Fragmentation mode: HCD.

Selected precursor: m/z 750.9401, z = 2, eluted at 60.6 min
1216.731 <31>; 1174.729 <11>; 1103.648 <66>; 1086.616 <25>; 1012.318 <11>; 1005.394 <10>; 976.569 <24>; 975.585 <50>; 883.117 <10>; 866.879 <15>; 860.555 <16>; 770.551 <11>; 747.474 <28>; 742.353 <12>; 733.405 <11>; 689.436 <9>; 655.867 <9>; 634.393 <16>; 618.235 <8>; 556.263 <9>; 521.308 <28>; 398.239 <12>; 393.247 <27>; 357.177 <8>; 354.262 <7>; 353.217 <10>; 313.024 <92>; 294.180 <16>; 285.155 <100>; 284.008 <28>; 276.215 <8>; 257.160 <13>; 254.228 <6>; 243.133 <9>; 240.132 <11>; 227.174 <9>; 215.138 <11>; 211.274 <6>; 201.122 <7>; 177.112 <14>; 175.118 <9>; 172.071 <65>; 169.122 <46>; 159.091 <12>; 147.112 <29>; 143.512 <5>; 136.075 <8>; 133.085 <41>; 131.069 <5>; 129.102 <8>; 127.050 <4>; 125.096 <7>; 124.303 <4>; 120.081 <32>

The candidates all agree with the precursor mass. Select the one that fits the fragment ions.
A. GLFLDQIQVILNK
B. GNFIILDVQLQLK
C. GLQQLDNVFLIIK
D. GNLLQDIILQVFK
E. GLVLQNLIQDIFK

Candidate D, GNLLQDIILQVFK. b and y ion matches: 1 for A, 2 for B, 1 for C, 13 for D and 2 for E.

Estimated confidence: near certain
Ions assigned: 120.08 is imm F, 129.10 is y1-H2O, 147.11 is y1, 172.07 is b2, 227.17 is int. LL, 257.16 is a3, 285.16 is b3, 294.18 is y2, 357.18 is int. LQD, 393.25 is y3, 398.24 is b4, 521.31 is y4, 634.39 is y5, 747.47 is y6, 860.56 is y7, 975.59 is y8, 1086.62 is y9-NH3, 1103.65 is y9, 1216.73 is y10